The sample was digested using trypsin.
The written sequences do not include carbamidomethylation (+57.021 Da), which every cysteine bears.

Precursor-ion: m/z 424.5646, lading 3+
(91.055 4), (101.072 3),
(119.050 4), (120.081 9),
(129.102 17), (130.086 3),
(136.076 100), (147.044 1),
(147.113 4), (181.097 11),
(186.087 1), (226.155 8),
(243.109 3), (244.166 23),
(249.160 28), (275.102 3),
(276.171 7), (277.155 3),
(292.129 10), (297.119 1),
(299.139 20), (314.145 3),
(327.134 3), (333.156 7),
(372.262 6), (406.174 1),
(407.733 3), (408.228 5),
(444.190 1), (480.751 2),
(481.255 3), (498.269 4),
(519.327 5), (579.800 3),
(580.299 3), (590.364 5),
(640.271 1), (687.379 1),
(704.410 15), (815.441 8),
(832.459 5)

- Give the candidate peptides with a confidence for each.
  * IYYQNAFKPK (firm, 99%)

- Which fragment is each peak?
  101.072 = Q immonium, 120.081 = F immonium, 129.102 = y1-H2O, 130.086 = y1-NH3, 136.076 = Y immonium, 147.113 = y1, 186.087 = NA internal, 226.155 = y2-H2O, 243.109 = QN internal, 244.166 = y2, 249.160 = a2, 276.171 = FK internal, 277.155 = b2, 292.129 = YQ internal, 299.139 = YY-CO internal, 314.145 = QNA internal, 327.134 = YY internal, 333.156 = NAF internal, 372.262 = y3, 406.174 = YQN internal, 408.228 = y7-NH3^2, 498.269 = y8^2, 519.327 = y4, 579.800 = y9^2, 580.299 = y9^2+i, 590.364 = y5, 687.379 = y6-NH3, 704.410 = y6, 815.441 = y7-NH3, 832.459 = y7

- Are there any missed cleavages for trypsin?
  None.